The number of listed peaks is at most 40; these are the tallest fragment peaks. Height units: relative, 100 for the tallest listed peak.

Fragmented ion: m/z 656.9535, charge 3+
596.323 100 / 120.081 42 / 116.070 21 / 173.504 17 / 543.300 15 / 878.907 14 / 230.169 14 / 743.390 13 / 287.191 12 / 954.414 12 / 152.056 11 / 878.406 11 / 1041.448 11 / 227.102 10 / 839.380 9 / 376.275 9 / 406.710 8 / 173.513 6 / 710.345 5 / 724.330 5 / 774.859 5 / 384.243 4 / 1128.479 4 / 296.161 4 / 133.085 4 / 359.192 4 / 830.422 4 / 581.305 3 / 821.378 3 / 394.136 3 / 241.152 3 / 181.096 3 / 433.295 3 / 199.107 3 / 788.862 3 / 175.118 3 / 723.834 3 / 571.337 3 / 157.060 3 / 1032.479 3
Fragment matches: 596.323 = b4+; 120.081 = immonium F; 116.070 = y1+; 878.907 = b14-H3PO4++ isotope; 230.169 = whole tag; 743.390 = b5+; 287.191 = b1+; 954.414 = y8-H3PO4+; 878.406 = b14-H3PO4++; 1041.448 = y9-H3PO4+; 227.102 = int EP; 839.380 = y7-H3PO4+; 710.345 = y6-H3PO4+; 724.330 = b11++ isotope; 384.243 = b2+; 1128.479 = y10-H3PO4+; 296.161 = y3-H3PO4+; 830.422 = b6+; 581.305 = y5-H3PO4+; 394.136 = y3+; 199.107 = y2-H3PO4+; 723.834 = b11++; 1032.479 = b8+
Peptide: (tmt)-GPPDFSSDEEREPT(ph)P
Conf.: near certain
Modified residues: a TMT 6/10/11-plex tag on the N-terminus and phosphorylation on T14
Backbone bonds with an ion: 9 of 14
From protein: Lamina-associated polypeptide 2, isoform alpha (TMPO, P42166)
Taxon: Homo sapiens
Specificity: one end was not made by the enzyme
Residues whose order the peaks leave open: P3-D4, S7-D8, E9-R11, P13-T14

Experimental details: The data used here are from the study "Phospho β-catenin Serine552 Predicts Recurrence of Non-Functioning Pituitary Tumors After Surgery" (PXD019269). Sample: Homo sapiens. Recorded for this sample: material: pituitary tumour tissue; clinical group: non-functioning pituitary tumour; extract: TiO2 phosphopeptide enrichment; tmt channels: non-invasive/non-recurrent (126), invasive (127, 129), recurrent (130); fraction: bRPLC fraction 4. The protease here was trypsin. Measured on LTQ Orbitrap (HCD).